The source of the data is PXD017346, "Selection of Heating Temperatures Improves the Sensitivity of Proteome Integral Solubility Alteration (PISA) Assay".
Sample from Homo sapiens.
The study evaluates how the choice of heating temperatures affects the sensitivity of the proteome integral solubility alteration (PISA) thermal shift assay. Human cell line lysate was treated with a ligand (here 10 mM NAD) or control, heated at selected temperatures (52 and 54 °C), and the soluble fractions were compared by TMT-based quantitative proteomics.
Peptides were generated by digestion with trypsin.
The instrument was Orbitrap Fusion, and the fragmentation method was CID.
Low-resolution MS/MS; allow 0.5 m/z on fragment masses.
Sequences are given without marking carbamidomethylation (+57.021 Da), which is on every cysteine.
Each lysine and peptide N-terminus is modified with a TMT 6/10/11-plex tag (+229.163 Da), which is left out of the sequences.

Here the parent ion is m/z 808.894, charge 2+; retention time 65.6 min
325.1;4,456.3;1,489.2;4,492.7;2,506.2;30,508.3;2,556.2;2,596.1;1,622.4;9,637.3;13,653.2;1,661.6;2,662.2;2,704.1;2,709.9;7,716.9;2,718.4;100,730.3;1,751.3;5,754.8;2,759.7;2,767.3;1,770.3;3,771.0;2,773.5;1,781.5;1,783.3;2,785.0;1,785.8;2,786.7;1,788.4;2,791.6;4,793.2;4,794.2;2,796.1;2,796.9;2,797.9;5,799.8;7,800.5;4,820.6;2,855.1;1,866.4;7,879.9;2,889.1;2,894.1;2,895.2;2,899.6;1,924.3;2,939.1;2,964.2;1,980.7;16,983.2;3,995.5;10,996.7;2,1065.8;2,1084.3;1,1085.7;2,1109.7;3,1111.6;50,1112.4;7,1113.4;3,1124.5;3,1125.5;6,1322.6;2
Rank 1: FMNPFNMPNLY, probability 99%
Modifications: only the fixed ones | Bonds covered: 5 of 10 | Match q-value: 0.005 | Source protein: Stress-induced-phosphoprotein 1 (STIP1, P31948) | Protein positions: 124-134 | Organism: Homo sapiens | Precursor neutral mass: 1615.773 Da | Cleavage: one end was not made by the enzyme
Annotated peaks:
489.2,y4-NH3
506.2,y4
508.3,b2
622.4,b3
637.3,y5
751.3,y6
866.4,b5
980.7,b6
995.5,y8
1111.6,b7
1112.4,b7 M+1